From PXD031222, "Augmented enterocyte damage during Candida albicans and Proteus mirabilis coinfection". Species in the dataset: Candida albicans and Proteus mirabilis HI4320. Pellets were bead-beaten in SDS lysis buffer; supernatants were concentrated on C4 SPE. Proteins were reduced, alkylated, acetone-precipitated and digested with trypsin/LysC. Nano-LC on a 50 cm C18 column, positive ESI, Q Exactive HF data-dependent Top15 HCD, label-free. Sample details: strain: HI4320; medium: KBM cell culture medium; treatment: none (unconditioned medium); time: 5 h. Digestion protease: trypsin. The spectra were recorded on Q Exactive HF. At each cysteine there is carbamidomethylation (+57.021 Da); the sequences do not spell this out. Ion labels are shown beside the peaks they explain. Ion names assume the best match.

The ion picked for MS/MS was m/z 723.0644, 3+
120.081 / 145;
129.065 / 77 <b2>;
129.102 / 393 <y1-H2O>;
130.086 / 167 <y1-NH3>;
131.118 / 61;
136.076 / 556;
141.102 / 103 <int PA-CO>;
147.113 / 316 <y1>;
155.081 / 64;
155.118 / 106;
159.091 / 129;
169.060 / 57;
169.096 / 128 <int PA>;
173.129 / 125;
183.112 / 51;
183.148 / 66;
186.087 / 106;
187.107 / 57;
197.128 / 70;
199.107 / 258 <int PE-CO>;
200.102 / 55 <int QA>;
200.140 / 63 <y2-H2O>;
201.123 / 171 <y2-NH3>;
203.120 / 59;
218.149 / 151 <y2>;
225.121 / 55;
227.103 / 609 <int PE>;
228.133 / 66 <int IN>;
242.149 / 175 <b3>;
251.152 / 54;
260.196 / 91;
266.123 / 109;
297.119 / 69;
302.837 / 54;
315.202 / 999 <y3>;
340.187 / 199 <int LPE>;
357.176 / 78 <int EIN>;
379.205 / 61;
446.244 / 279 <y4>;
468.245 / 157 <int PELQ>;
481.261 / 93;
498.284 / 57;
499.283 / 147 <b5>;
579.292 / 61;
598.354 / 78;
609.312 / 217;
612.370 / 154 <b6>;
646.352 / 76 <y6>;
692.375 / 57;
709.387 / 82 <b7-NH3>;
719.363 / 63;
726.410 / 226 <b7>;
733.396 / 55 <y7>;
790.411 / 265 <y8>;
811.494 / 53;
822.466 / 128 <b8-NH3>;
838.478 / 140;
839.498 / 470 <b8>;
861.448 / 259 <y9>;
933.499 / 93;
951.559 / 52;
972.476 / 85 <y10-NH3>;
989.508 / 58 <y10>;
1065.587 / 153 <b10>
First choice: AGLKEINLPELQAGSSIMPAK (0.99)
PTMs: none; Precursor error: -0.2 ppm; Bonds covered: 16 of 20; From protein: Aspartate ammonia-lyase (aspA, B4EXE5); Protein positions: 307-327; Taxon: Proteus mirabilis; Observed mass: 2166.171 Da
Likely co-fragmented peptide: VMIHQPLGGYQGQATDIQIHAQEILK (4+), giving 260.196 is y2; 481.261 is b4; 838.478 is y7; 933.499 is b9; 951.559 is y8